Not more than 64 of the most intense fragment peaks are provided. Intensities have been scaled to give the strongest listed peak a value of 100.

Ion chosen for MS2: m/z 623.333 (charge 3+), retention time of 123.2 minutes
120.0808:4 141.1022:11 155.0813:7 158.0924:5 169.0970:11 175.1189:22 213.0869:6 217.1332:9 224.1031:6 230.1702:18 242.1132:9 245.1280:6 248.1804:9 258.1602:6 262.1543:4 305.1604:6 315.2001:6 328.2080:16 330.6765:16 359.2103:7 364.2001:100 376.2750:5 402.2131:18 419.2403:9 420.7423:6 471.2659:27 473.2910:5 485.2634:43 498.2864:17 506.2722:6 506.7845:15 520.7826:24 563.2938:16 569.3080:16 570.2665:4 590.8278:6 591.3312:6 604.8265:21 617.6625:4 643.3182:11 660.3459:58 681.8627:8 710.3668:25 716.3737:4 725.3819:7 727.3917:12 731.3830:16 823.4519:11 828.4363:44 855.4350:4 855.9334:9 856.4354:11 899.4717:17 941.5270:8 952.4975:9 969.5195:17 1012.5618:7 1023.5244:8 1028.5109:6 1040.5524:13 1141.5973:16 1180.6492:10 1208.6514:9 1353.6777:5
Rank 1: [TMT6plex]-ERPDLEAPAPGSPFR
How sure: 99%
Modifications: a TMT 6/10/11-plex tag on the N-terminus
Protein match: Kinesin-like protein KIF13B (KIF13B, Q9NQT8)
Residues: 1633-1647
Residues the ladder does not order: P3-D4, P13-F14
What each peak is: 120.08: immonium F, 141.10: internal AP-CO, 155.08: internal PG, 158.09: y1-NH3, 169.10: internal AP, 175.12: y1, 213.09: internal PD, 224.10: internal PGS-H2O, 230.17: intact tag, 242.11: internal PGS, 245.13: y4-NH3^2+, 258.16: b2^2+, 305.16: y2-NH3, 330.68: y6^2+, 359.21: b1, 364.20: b4^2+, 402.21: y3-NH3, 419.24: y3, 420.74: b5^2+, 485.26: b6^2+, 498.29: b2-NH3, 506.27: y4, 520.78: b7^2+, 563.29: y5, 569.31: b8^2+, 604.83: b9^2+, 617.66: parent-NH3^3+, 643.32: y6-NH3, 660.35: y6, 681.86: b11^2+, 710.37: b4-NH3, 716.37: b12-H2O^2+, 725.38: b12^2+, 727.39: b4, 731.38: y7, 823.45: b5-NH3, 828.44: y8, 899.47: y9, 941.53: a6, 952.50: b6-NH3, 969.52: b6, 1012.56: a7, 1023.52: b7-NH3, 1028.51: y10, 1040.55: b7, 1141.60: y11, 1180.65: a9, 1208.65: b9, 1353.68: y13

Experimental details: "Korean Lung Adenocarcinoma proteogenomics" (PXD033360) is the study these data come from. The sample was sourced from Homo sapiens. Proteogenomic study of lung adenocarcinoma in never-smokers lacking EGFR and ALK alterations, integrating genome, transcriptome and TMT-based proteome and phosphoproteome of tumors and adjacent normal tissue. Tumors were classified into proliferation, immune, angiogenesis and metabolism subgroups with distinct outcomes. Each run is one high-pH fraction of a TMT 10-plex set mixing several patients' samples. Experimental condition: material: lung tissue; clinical group: never-smoker lung adenocarcinoma without EGFR or ALK alteration; extract: tryptic peptides, high-pH reversed-phase fraction, global proteome; fraction: 21. Peptides were produced with trypsin as the protease. Acquisition details: instrument Q Exactive, fragmentation HCD.